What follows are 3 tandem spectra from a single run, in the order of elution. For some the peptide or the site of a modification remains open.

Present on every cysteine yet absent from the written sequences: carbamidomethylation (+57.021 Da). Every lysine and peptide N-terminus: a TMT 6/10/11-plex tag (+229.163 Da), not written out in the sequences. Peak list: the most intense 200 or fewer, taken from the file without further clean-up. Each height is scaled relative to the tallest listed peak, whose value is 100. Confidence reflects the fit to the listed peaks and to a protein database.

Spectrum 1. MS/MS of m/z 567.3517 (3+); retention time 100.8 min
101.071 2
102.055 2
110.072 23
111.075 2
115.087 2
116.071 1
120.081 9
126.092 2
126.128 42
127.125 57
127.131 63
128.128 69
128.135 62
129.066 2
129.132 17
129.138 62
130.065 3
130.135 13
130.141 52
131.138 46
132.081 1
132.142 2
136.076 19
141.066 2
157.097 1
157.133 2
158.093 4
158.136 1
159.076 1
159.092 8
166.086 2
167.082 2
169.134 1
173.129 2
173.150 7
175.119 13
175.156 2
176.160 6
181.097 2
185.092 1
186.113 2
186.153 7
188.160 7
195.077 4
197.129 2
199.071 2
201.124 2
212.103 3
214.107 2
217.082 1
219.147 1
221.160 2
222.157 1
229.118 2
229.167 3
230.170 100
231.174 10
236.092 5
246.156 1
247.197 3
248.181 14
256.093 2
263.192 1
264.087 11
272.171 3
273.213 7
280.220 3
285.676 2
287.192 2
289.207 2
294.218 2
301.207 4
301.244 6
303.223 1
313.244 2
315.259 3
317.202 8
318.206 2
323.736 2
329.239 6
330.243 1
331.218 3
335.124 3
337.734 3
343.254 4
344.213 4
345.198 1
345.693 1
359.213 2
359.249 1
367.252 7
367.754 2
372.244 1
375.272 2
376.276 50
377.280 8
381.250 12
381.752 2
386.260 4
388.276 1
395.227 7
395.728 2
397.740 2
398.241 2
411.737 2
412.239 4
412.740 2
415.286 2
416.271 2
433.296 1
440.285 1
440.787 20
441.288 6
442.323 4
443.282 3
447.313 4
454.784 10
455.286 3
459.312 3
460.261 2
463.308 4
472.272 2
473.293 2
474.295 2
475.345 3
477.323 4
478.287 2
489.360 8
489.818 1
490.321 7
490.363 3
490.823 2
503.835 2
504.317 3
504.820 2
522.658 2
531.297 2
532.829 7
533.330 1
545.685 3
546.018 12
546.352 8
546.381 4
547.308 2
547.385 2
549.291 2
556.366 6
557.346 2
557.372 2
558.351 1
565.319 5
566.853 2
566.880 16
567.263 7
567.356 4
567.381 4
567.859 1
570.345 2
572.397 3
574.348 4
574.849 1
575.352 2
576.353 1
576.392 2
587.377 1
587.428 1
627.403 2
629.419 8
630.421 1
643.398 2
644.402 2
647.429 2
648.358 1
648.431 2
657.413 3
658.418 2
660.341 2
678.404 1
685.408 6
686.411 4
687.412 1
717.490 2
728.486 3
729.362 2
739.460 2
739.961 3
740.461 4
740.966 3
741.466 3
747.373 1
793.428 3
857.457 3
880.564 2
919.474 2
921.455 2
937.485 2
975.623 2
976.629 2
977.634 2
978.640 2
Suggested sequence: KSSFVGM(ox)LK
ID confidence: 0.90
Other possibilities: none found
Fragment ions: y1 (376.276), y2 (489.360), b1 (587.428), b1++ (294.218), b2++ (337.734), b3++ (381.250), b4++ (454.784), b5++ (504.317), b6++ (532.829), y1-NH3 (359.249), y3-CH4SO (572.397), y4-CH4SO (629.419), y5-CH4SO (728.486), b3-H2O++ (372.244), parent-CH4SO+++ (546.018), imm(F) (120.081), whole tag (230.170), reporter ion (126.128), reporter ion (127.125), reporter ion (127.131), reporter ion (128.128), reporter ion (128.135), reporter ion (129.132), reporter ion (129.138), reporter ion (130.135), reporter ion (130.141), reporter ion (131.138), reporter ion isotope (132.142), whole tag isotope (231.174), y1 isotope (377.280), b3++ isotope (381.752), b4++ isotope (455.286), y2 isotope (490.363), b5++ isotope (504.820), b6++ isotope (533.330), parent-CH4SO+++ isotope (546.352), y4-CH4SO isotope (630.421)

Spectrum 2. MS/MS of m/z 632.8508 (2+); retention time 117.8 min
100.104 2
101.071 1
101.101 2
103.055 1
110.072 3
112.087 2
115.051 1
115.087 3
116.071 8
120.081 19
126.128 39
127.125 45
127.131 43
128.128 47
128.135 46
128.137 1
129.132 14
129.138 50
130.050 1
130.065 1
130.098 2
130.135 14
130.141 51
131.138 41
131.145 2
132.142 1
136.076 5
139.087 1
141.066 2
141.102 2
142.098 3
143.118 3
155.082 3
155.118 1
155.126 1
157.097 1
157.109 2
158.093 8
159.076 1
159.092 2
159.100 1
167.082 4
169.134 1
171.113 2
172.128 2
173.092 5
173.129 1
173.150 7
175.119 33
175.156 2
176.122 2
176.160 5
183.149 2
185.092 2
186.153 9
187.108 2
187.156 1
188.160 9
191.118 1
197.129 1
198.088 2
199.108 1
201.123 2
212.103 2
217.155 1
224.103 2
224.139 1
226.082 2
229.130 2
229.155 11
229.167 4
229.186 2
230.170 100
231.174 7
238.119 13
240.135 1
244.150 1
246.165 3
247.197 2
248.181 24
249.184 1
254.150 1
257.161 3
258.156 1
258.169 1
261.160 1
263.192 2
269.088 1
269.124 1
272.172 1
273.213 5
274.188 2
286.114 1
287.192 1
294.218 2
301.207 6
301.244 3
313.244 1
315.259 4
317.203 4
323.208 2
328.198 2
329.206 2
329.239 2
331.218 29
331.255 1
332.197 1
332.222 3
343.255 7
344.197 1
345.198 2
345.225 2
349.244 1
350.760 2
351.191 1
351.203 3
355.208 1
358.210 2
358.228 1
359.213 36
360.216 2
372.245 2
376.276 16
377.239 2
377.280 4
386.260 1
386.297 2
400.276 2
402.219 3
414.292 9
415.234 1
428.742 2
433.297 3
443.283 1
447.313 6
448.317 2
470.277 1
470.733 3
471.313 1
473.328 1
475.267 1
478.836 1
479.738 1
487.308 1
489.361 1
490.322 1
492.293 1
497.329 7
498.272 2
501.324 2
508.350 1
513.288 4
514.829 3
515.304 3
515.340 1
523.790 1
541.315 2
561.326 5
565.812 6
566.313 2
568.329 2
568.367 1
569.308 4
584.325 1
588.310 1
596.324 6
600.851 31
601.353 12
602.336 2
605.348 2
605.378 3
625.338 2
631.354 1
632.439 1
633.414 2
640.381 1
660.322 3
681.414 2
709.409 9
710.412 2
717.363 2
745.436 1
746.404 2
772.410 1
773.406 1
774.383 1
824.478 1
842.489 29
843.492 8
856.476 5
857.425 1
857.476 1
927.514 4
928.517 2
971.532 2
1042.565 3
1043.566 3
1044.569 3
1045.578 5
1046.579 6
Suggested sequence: EPGM(ox)LFAVR
ID confidence: 0.80
Other possibilities: none found
Fragment ions: y1 (175.119), y2 (274.188), y3 (345.225), y4 (492.293), y5 (605.378), b1 (359.213), b3 (513.288), b4 (660.322), b5 (773.406), y1-H2O (157.109), y1-NH3 (158.093), y2-NH3 (257.161), y3-NH3 (328.198), y4-NH3 (475.267), y7-CH4SO (745.436), y8-CH4SO (842.489), b4-CH4SO (596.324), b5-CH4SO (709.409), b6-CH4SO (856.476), b7-CH4SO (927.514), a1 (331.218), parent-CH4SO++ (600.851), int LFA (332.197), imm(R-NH3) (112.087), imm(F) (120.081), whole tag (230.170), reporter ion (126.128), reporter ion (127.125), reporter ion (127.131), reporter ion (128.128), reporter ion (128.135), reporter ion (128.137), reporter ion (129.132), reporter ion (129.138), reporter ion (130.135), reporter ion (130.141), reporter ion (131.138), reporter ion (131.145), reporter ion isotope (132.142), y1 isotope (176.122), whole tag isotope (231.174), a1 isotope (332.222), b1 isotope (360.216), parent-CH4SO++ isotope (601.353), b5-CH4SO isotope (710.412), y8-CH4SO isotope (843.492), b6-CH4SO isotope (857.476), b7-CH4SO isotope (928.517)

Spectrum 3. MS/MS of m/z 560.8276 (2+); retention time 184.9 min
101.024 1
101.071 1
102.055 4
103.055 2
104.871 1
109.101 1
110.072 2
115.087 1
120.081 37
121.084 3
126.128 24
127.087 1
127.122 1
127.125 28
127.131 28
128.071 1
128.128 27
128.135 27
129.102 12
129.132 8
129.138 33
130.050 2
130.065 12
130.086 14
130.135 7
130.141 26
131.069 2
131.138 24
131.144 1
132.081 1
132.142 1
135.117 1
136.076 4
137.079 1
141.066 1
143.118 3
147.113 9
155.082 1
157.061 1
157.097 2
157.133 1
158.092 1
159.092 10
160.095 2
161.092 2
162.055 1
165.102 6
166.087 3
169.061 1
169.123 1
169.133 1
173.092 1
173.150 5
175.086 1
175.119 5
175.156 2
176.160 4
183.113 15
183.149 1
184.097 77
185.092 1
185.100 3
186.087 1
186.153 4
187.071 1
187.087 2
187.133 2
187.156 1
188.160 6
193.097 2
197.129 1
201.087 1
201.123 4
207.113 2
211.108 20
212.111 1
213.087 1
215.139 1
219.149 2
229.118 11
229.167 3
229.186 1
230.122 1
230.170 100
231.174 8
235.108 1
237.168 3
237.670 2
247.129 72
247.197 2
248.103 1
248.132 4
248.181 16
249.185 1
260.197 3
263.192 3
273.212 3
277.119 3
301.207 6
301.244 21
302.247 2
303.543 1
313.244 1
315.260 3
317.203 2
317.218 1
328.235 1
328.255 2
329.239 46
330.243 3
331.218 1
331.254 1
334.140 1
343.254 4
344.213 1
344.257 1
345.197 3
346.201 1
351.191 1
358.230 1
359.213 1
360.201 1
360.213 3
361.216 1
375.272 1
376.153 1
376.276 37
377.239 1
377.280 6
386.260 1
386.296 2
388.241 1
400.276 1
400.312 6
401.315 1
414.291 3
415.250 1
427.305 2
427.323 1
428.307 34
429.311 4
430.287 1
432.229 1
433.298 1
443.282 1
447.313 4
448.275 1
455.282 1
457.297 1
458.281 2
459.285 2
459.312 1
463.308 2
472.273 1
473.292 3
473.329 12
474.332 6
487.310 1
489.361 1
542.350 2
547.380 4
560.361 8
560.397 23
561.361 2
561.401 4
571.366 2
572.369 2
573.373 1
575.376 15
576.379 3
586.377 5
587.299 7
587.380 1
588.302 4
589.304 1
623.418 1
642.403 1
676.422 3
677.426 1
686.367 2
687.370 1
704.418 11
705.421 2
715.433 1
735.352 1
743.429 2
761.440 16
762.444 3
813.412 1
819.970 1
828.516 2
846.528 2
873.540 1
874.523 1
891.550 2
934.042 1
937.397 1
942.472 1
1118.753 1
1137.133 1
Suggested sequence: unidentified

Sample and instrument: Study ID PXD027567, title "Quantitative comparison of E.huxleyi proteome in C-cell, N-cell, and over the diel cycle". Source species: Emiliania huxleyi. Enzyme: trypsin. Instrument used: Q Exactive HF. Fragmentation used: HCD.